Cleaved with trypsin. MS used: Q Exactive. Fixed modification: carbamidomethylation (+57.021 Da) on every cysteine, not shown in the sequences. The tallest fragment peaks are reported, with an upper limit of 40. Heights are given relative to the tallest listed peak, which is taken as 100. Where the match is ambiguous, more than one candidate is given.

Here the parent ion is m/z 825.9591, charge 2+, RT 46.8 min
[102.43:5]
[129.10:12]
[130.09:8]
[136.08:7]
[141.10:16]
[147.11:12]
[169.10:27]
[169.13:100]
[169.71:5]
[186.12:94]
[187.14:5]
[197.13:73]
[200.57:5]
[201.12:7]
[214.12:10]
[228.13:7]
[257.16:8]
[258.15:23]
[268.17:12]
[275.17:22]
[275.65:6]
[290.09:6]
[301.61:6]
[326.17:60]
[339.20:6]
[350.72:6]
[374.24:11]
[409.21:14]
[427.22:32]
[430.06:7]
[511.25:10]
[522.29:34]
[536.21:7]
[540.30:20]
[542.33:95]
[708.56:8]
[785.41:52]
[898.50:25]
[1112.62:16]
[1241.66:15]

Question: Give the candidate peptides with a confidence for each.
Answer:
* NVPVETLINEPAVQK | 99%

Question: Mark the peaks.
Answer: y1-H2O at 129.10 | y1-NH3 at 130.09 | int. PA-CO at 141.10 | y1 at 147.11 | int. PA at 169.10 | int. VP-CO at 169.13 | a2 at 186.12 | int. VP at 197.13 | b2 at 214.12 | int. IN at 228.13 | y2-H2O at 257.16 | y2-NH3 at 258.15 | int. PAV at 268.17 | y2 at 275.17 | int. PVE at 326.17 | y3 at 374.24 | int. PVET at 427.22 | int. PVETL at 540.30 | y5 at 542.33 | y7 at 785.41 | y8 at 898.50 | y10 at 1112.62 | y11 at 1241.66

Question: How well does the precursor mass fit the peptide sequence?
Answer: The error is +2.9 ppm, given a calculated m/z of 825.9567.